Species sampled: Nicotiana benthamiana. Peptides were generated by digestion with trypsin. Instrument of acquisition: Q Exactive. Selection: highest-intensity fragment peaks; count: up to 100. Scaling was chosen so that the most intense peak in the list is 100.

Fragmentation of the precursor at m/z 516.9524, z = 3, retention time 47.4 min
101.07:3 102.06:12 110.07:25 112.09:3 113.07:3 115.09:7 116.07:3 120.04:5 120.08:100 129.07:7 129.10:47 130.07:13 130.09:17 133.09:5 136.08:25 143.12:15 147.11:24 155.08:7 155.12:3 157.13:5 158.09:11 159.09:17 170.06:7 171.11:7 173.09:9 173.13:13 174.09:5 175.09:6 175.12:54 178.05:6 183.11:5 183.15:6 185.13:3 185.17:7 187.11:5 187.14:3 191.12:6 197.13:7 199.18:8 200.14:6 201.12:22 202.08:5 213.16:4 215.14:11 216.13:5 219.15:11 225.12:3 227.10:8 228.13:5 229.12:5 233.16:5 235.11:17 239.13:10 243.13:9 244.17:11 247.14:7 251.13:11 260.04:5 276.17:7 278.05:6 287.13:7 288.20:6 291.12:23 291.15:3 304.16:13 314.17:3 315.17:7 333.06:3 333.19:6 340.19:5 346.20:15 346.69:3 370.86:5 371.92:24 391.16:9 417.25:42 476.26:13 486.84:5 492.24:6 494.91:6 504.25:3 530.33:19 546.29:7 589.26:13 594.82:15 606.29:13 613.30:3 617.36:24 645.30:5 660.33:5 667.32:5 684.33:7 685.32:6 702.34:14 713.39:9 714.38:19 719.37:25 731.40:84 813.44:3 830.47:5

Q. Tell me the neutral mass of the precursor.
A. The calculation (m/z − 1.00728) × 3 returns 1547.835 Da.

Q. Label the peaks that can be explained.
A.
175.12: y1 +R
304.16: y2 +E
417.25: y3 +I
530.33: y4 +L
617.36: y5 +S
731.40: y6 +N
830.47: y7 +V
216.13: b2 +SK
492.24: b4 +FE
606.29: b5 +N
719.37: b6 +L
158.09: y1-NH3
287.13: y2-NH3
713.39: y6-H2O
714.38: y6-NH3
813.44: y7-NH3
589.26: b5-NH3
702.34: b6-NH3
315.17: int NSL
391.16: int FEN
504.25: int FENL
102.06: immonium E
112.09: immonium R-NH3
120.08: immonium F

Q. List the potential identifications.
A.
#1 SKFENLVNSLIER - firm, 98%